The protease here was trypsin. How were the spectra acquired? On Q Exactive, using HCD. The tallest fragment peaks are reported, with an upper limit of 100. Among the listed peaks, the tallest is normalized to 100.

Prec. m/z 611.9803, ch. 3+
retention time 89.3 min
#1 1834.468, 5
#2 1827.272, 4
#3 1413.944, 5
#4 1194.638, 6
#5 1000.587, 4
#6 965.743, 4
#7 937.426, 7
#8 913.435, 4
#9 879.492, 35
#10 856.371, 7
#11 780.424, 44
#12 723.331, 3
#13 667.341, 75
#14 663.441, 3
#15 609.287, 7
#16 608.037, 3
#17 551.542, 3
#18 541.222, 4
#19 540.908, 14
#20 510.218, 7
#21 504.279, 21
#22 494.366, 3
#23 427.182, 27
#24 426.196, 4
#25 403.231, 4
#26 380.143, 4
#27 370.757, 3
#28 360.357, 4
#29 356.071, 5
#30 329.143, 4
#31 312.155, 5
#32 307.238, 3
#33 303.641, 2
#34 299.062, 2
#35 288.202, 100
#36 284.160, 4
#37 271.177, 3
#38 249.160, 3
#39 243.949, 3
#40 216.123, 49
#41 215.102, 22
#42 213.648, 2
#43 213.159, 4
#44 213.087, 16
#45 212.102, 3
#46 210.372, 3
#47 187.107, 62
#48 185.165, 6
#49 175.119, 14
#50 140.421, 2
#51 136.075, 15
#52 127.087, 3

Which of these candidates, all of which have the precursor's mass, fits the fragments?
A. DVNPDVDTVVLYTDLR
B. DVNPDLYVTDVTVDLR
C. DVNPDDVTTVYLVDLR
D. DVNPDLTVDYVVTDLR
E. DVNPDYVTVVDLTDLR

DVNPDVDTVVLYTDLR, choice A. Matched ions (b and y): 13 for A, 7 for B, 8 for C, 8 for D and 8 for E.

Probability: 99%
Peak annotations:
- 175.119: y1
- 288.202: y2
- 403.231: y3
- 504.279: y4
- 667.341: y5
- 780.424: y6
- 879.492: y7
- 1194.638: y10
- 215.102: b2
- 329.143: b3
- 426.196: b4
- 541.222: b5
- 856.371: b8
- 271.177: y2-NH3
- 937.426: b9-H2O
- 187.107: a2
- 185.165: VL-CO internal
- 212.102: NP internal
- 213.087: PD internal
- 213.159: VL internal
- 312.155: PDV internal
- 380.143: YTD internal
- 427.182: PDVD internal
- 136.075: imm Y